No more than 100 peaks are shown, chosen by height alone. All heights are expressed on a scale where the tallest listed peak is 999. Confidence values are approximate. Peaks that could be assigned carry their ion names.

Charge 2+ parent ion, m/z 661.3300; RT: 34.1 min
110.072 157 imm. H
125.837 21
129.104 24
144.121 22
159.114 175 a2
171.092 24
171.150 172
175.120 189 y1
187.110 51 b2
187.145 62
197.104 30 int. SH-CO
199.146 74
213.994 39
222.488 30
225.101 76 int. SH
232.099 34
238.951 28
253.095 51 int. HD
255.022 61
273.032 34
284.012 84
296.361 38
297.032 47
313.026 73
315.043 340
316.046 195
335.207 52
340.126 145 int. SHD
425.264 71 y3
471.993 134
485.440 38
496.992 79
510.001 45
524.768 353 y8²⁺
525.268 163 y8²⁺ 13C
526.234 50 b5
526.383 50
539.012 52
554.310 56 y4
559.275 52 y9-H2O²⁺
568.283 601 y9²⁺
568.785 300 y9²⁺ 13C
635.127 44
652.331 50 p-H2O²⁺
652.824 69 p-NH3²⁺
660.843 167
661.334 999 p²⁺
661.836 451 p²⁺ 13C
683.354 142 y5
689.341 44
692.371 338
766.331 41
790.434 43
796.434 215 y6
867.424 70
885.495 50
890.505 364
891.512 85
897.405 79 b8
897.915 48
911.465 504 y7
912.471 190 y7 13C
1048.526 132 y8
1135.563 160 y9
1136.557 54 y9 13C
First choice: SVSHDLEQ[+0.9840]LHR, fairly confident, 90%
Mods: deamidation on Q8
Monoisotopic mass: 1320.6422 Da
Mass error: +2.4 ppm
Bonds covered: 8 of 10

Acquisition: The biological source of the sample is Homo sapiens. The protein sample was treated with trypsin for digestion. Fragmentation mode: HCD.